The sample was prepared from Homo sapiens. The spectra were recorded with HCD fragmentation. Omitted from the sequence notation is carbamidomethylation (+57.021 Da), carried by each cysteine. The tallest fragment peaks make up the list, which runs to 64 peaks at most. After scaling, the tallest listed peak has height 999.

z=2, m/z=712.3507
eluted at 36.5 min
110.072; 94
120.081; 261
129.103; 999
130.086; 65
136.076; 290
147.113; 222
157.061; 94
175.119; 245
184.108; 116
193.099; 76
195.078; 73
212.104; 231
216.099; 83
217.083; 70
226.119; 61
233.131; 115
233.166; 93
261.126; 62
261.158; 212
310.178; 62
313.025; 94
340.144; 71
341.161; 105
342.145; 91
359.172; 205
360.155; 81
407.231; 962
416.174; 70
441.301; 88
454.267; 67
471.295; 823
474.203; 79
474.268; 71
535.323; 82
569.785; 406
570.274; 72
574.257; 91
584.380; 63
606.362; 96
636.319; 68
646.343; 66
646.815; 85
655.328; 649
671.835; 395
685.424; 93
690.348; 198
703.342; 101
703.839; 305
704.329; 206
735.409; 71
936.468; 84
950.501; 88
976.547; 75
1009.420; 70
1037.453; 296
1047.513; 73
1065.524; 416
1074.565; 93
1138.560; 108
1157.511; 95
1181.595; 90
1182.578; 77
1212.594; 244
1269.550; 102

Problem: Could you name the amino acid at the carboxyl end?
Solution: K, that is, lysine.

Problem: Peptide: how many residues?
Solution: Residue count: 12.

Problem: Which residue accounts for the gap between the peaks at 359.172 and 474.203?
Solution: A gap of 115.031 fits aspartate (D), residue mass 115.027.

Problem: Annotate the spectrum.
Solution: {"147.113": "y1+", "310.178": "y2+", "407.231": "y3+", "535.323": "y4+", "606.362": "y5+", "735.409": "y6+", "950.501": "y8+", "1065.524": "y9+", "1212.594": "y10+", "655.328": "y11++", "212.104": "b2+", "359.172": "b3+", "474.203": "b4+", "129.103": "y1-H2O+", "130.086": "y1-NH3+", "1047.513": "y9-H2O+", "646.815": "y11-NH3++", "195.078": "b2-NH3+", "341.161": "b3-H2O+", "342.145": "b3-NH3+", "184.108": "a2+", "703.342": "precursor-H2O++", "703.839": "precursor-NH3++", "216.099": "internal-SQ", "233.131": "internal-PY-CO", "261.126": "internal-PY", "360.155": "internal-PFD", "120.081": "immonium F", "136.076": "immonium Y"}

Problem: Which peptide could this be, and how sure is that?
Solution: {"NPFDSQEAKPYK": 0.99}
Probably mixed in: GYKPPDEGPSEYQTIPLNK, charge 3, m/z 711.69; its peaks: y2+ 261.158, y4+ 471.295, y5+ 584.380, y6+ 685.424, y8+ 976.547, b11+ 1157.511